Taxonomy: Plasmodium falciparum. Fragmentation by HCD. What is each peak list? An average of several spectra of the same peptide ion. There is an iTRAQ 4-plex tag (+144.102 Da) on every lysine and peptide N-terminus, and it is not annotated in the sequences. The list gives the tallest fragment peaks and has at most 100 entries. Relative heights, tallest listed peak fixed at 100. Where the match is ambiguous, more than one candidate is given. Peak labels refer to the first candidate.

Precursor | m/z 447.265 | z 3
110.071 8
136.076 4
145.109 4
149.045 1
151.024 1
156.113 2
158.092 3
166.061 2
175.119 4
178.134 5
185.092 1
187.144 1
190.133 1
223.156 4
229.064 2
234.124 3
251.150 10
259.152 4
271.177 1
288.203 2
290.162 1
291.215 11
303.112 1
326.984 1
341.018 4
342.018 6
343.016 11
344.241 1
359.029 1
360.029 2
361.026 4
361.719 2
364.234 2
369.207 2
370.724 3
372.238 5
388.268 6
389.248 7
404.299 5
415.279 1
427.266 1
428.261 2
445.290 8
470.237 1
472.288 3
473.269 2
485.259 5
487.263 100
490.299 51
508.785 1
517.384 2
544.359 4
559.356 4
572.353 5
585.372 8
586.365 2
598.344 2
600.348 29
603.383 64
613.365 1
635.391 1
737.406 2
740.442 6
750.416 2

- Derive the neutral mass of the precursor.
  It comes to 1338.773 Da, via (m/z − 1.00728) × 3.

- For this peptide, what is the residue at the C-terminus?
  The residue is arginine (R).

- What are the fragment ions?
  110.071 Imm-H | 145.109 cleaved tag | 158.092 y1-NH3+ | 175.119 y1+ | 223.156 internal-IH-CO | 251.150 internal-IH | 259.152 b1+ | 271.177 y2-NH3+ | 288.203 y2+ | 344.241 a2+ | 361.719 y6-H2O++ | 364.234 internal-IHL | 369.207 b5++ | 370.724 y6++ | 372.238 b2+ | 389.248 y3+ | 427.266 y7++ | 470.237 b3-NH3+ | 472.288 y4-H2O+ | 473.269 y4-NH3+ | 487.263 b3+ | 490.299 y4+ | 572.353 a4+ | 585.372 y5-H2O+ | 600.348 b4+ | 603.383 y5+ | 737.406 b5+ | 740.442 y6+

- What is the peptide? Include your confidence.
  1. NLDIHLTTLR 0.99

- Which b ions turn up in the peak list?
  b1, b2, b3, b4 and b5.

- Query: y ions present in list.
  y1, y2, y3, y4, y5, y6 and y7.